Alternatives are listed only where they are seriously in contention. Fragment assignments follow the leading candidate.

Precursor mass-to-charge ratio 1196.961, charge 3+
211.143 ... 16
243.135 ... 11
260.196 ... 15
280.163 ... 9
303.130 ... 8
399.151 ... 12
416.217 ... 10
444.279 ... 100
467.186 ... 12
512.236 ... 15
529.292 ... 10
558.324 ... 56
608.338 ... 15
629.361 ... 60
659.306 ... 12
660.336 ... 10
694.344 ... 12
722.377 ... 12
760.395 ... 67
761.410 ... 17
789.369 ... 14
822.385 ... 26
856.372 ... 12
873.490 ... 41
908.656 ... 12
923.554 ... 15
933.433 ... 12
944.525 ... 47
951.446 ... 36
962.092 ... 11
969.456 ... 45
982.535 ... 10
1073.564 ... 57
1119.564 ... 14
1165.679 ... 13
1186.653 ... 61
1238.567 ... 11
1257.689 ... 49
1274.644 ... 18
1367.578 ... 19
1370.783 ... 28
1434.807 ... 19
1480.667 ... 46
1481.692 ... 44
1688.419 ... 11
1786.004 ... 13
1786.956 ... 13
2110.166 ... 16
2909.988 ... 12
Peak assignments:
y2: 260.196
y4: 444.279
y5: 558.324
y6: 629.361
y7: 760.395
y8: 873.490
y9: 944.525
y10: 1073.564
y11: 1186.653
y12: 1257.689
y13: 1370.783
y18: 1786.004
b2: 243.135
b7: 822.385
b8: 969.456
b11: 1238.567
b12: 1367.578
b13: 1480.667
b8-18: 951.446
IP internal: 211.143
SGSA internal: 303.130
PGDE internal: 399.151
PGDEI internal: 512.236
Candidate: ELLSSYEFPGDEIPIISGSALLALEALMANPSIK (almost certain, 99%)
PTMs: none | Molecular formula: C163H262N36O52S | Cleavages seen: 18 of 33 | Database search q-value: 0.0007 | Order not shown by the fragments: E1-L2, L3-E7, P9-D11, P14-I16, S17-L21, P31-S32, I33-K34

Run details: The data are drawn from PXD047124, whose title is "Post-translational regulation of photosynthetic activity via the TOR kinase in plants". The sample was sourced from Nicotiana benthamiana. Sample conditions: material: leaf; treatment: biotin labelling; time: 2 h; extract: streptavidin enrichment of biotinylated proteins. Proteins were digested with trypsin. Acquisition details: instrument Q Exactive, fragmentation HCD.